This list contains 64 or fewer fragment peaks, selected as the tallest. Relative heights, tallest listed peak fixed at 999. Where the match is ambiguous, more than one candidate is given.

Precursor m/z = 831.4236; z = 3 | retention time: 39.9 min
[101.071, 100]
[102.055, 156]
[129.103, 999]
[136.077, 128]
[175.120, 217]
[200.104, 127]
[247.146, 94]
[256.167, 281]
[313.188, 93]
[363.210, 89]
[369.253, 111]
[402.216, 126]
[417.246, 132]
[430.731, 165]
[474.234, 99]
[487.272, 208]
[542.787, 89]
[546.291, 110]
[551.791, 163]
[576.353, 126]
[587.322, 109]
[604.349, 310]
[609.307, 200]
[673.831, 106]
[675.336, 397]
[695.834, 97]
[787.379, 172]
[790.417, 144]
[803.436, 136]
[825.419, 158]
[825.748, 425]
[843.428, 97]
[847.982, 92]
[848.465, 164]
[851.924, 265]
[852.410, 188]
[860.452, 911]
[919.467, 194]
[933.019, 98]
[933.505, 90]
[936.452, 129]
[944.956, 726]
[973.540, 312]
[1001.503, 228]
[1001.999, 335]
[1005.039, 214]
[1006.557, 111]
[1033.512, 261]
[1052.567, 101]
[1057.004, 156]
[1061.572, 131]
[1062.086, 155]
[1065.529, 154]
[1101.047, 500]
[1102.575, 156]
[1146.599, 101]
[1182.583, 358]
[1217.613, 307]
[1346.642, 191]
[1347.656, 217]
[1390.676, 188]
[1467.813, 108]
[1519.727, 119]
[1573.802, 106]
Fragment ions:
| m/z | ion |
|---|---|
| 175.12 | y(1) |
| 417.25 | y(3) |
| 546.29 | y(4) |
| 675.34 | y(5) |
| 803.44 | y(6) |
| 402.22 | y(6)²⁺ |
| 860.45 | y(7) |
| 430.73 | y(7)²⁺ |
| 973.54 | y(8) |
| 487.27 | y(8)²⁺ |
| 1102.58 | y(9) |
| 551.79 | y(9)²⁺ |
| 1217.61 | y(10) |
| 609.31 | y(10)²⁺ |
| 1346.64 | y(11) |
| 673.83 | y(11)²⁺ |
| 1573.80 | y(13) |
| 787.38 | y(13)²⁺ |
| 851.92 | y(14)²⁺ |
| 944.96 | y(15)²⁺ |
| 1001.50 | y(16)²⁺ |
| 1065.53 | y(17)²⁺ |
| 1101.05 | y(18)²⁺ |
| 1182.58 | y(19)²⁺ |
| 363.21 | b(3) |
| 604.35 | b(5) |
| 790.42 | b(6) |
| 919.47 | b(7) |
| 1033.51 | b(8) |
| 1146.60 | b(9) |
| 1390.68 | b(11) |
| 695.83 | b(11)²⁺ |
| 1519.73 | b(12) |
| 843.43 | y(7)-NH3 |
| 542.79 | y(9)-H2O²⁺ |
| 936.45 | y(15)-NH3²⁺ |
| 1057.00 | y(17)-NH3²⁺ |
| 474.23 | b(4)-NH3 |
| 587.32 | b(5)-NH3 |
| 576.35 | a(5) |
| 825.42 | precursor-H2O³⁺ |
| 825.75 | precursor-NH3³⁺ |
| 200.10 | int AQ |
| 313.19 | int AQI |
| 101.07 | immonium Q |
| 102.06 | immonium E |
| 136.08 | immonium Y |
| 1002.00 | y(16)²⁺ M+1 |
| 1347.66 | y(11) M+1 |
Likeliest peptide: KYAQIWENIEDELGKEELER 90%
Modified residues: none; Elemental formula: C110H170N28O38; Calculated mass: 2491.2231 Da; Mass error: +10.4 ppm; Matched intensity: 78%; Bond coverage: 18 of 19; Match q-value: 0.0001; Protein: DUF262 domain-containing protein (SAMN02745219_00395, A0A1M6BD35); Location: 247-266; Neutral mass: 2491.249 Da

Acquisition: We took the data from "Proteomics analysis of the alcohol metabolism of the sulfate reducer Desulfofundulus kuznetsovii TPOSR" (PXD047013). Organism: Desulfofundulus sp. TPOSR. Sample conditions: strain: TPOSR (DSM 110707); genome: GCF_011393055.1; material: cells; treatment: lactate (20 mM) as electron donor; time: mid-exponential phase. Enzymatic digestion was performed using trypsin. MS instrument: Orbitrap Exploris 480 | fragmentation: HCD.